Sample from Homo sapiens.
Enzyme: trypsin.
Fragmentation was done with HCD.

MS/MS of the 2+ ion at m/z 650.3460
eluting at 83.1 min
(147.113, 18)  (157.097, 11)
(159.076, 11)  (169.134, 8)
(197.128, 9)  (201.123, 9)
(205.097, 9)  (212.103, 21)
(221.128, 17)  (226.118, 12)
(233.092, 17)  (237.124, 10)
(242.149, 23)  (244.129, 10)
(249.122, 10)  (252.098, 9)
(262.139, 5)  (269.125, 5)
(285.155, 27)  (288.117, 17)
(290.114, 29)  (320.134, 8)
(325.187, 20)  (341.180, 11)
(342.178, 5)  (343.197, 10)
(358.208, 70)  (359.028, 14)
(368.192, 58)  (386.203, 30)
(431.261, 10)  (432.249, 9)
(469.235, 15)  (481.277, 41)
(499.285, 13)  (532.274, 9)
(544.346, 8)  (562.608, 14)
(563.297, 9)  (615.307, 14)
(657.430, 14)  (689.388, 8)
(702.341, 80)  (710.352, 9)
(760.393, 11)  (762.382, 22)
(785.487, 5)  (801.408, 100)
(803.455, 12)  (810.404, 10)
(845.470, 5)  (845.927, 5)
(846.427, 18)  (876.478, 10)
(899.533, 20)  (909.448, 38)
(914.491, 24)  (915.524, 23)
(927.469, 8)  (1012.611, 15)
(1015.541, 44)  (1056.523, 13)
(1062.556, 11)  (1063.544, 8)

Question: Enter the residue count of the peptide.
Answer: Length: 11 residues.

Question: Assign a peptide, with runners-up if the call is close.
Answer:
* [+43.0058]-LQTLVSEQPNK: high, 99%

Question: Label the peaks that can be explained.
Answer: 147.113 y1; 358.208 y3; 615.307 y5; 702.341 y6; 801.408 y7; 914.491 y8; 1015.541 y9; 157.097 b1; 285.155 b2; 386.203 b3; 499.285 b4; 244.129 y2-NH3; 341.180 y3-NH3; 469.235 y4-NH3; 563.297 y10-H2O²⁺; 368.192 b3-H2O; 481.277 b4-H2O; 212.103 int PN; 226.118 int QP; 325.187 int QTL-H2O; 343.197 int QTL

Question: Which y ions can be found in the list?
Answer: y1, y3, y5, y6, y7, y8 and y9.